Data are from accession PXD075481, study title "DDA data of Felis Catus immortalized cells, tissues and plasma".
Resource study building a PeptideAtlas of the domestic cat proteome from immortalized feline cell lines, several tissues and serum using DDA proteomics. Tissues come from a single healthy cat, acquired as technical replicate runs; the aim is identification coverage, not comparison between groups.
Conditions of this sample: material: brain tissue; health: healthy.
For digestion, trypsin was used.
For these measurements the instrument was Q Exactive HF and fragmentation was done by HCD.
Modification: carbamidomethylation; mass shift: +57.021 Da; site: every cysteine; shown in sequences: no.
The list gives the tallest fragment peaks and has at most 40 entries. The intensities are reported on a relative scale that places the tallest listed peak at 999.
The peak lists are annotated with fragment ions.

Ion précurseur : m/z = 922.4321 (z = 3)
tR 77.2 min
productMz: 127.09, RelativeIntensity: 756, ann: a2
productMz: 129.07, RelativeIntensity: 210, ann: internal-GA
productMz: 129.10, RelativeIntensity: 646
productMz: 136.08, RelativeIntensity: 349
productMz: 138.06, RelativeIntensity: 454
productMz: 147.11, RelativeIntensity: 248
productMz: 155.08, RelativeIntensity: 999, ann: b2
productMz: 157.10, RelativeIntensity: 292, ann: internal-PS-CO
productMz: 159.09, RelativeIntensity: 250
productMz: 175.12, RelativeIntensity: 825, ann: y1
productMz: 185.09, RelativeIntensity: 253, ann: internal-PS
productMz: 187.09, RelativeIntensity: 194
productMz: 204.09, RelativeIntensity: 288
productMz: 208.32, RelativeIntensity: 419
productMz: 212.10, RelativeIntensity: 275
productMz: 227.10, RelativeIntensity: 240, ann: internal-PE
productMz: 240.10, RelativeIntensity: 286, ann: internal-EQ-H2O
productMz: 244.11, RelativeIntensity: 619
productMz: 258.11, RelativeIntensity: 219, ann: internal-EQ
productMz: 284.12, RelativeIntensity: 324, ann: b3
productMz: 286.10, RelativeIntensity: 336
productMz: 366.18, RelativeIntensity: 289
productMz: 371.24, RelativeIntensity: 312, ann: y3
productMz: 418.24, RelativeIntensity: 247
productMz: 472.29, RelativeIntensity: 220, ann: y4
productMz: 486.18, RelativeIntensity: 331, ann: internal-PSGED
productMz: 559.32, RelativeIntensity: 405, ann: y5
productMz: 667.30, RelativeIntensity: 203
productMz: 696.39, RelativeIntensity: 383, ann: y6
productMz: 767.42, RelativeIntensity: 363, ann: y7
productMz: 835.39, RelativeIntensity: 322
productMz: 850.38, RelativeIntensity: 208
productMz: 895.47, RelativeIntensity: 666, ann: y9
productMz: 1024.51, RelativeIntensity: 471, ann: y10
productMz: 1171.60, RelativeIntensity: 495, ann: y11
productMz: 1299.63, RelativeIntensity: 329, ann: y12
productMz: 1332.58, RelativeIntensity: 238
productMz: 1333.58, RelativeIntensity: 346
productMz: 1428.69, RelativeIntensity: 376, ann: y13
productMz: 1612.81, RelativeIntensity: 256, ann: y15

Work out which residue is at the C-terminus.
Arginine (R)

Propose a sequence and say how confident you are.
GPEPSGEDQQQALEQFEGAAHSTPVR
Confidence: confident, 99%